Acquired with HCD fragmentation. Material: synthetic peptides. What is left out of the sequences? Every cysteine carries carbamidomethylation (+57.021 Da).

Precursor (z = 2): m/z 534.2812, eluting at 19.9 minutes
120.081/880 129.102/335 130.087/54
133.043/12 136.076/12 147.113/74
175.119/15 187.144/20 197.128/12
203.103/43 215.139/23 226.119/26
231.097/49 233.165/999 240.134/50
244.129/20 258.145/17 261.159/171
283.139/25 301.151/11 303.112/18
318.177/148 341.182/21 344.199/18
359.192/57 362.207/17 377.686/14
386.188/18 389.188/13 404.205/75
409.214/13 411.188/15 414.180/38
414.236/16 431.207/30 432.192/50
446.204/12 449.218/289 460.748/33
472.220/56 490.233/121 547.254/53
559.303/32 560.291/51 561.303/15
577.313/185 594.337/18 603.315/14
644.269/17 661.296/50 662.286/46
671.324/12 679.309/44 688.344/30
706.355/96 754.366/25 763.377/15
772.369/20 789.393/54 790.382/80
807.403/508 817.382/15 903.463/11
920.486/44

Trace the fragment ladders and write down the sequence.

The uncharged mass of the precursor at m/z 534.2812 (2+) is 1066.548 Da.

y series read C-terminus first; origin at water plus a proton (19.018):
y1 147.113: +128.095 = K
y3 318.177: +171.064 = a gap, perhaps G + N
y4 449.218: +131.041 = M
y5 577.313: +128.095 = K
y6 706.355: +129.042 = E
y8 920.486: +214.131 = a gap, perhaps L/I + T
MH+ exceeds the last y ion by 147.07, corresponding to F

The b series goes from the N-terminus, and its starting value is a proton (1.007):
b2 261.159: +260.152 = a gap, perhaps F + L/I
b3 362.207: +101.048 = T
b? 807.403: +445.196 = a gap, not read here
From the last b ion up to MH+ less water: 242.14 = a gap, perhaps E + L/I, or K + N

Joining the ladders at b 261.159 and y 920.486: 113.08 = L/I
Joining the ladders at b 807.403 and y 318.177: 57.02 = G
Joining the ladders at b 807.403 and y 147.113: 114.05 = N

Match = FITEKMGNK, mass (calc.) = 1066.548 Da. Note that the steps do not separate L from I.

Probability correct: 99%
Fragment ions: imm F = 120.081; y1-H2O = 129.102; y1-NH3 = 130.087; y1 = 147.113; internal IT-CO = 187.144; internal IT-H2O = 197.128; internal TE-CO = 203.103; internal IT = 215.139; internal TE = 231.097; a2 = 233.165; internal EK-H2O = 240.134; y2-NH3 = 244.129; internal EK = 258.145; b2 = 261.159; y3-NH3 = 301.151; internal MGN = 303.112; y3 = 318.177; internal TEK-H2O = 341.182; b3-H2O = 344.199; internal TEK = 359.192; b3 = 362.207; internal EKM = 389.188; b7^2 = 404.205; y4-H2O = 431.207; y4-NH3 = 432.192; internal EKMG = 446.204; y4 = 449.218; y8^2 = 460.748; internal TEKM = 490.233; y5-NH3 = 560.291; y5 = 577.313; y6-H2O = 688.344; y6 = 706.355; b7-H2O = 789.393; b7-NH3 = 790.382; b7 = 807.403; y8-NH3 = 903.463; y8 = 920.486